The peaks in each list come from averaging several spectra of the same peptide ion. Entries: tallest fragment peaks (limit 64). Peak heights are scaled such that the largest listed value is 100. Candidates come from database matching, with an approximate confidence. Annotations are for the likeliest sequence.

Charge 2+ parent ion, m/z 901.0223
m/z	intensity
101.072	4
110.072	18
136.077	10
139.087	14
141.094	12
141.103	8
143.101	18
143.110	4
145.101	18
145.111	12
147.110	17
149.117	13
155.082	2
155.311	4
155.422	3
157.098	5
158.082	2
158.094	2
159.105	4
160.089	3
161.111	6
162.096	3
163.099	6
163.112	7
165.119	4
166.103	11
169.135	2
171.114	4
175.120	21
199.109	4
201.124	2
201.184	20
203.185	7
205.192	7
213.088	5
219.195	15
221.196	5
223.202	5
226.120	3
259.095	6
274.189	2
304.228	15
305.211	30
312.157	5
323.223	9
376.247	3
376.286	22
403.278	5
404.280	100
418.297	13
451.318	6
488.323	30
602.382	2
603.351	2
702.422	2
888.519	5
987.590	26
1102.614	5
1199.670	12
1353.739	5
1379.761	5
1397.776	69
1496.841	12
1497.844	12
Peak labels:
mz,ion
175.120,y1
274.189,y2
488.323,y4
603.351,y5
702.422,y6
888.519,y8
987.590,y9
1102.614,y10
1199.670,y11
1397.776,y13
404.280,b1
602.382,b3
158.094,y1-NH3
1379.761,y13-H2O
376.286,a1
171.114,PT-CO internal
199.109,PT internal
201.124,TV internal
213.088,PN(+0.98) internal
312.157,PN(+0.98)V internal
305.211,whole tag
Interpretation: (+304.21)-VPTPN(+0.98)VSVVDLTVR [0.99]
Molecular formula: C73[13C]7H137N20[15N]O25 | Bonds covered: 10 of 13 | From protein: Glyceraldehyde-3-phosphate dehydrogenase A (gapA, P0A9B2) | Position in protein: 233-246 | Taxon: Escherichia coli | Order not fixed by the main ion series: P2-T3, S7-V8, L11-T12

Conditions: Material from Escherichia coli was analysed. Fragmentation was carried out by HCD.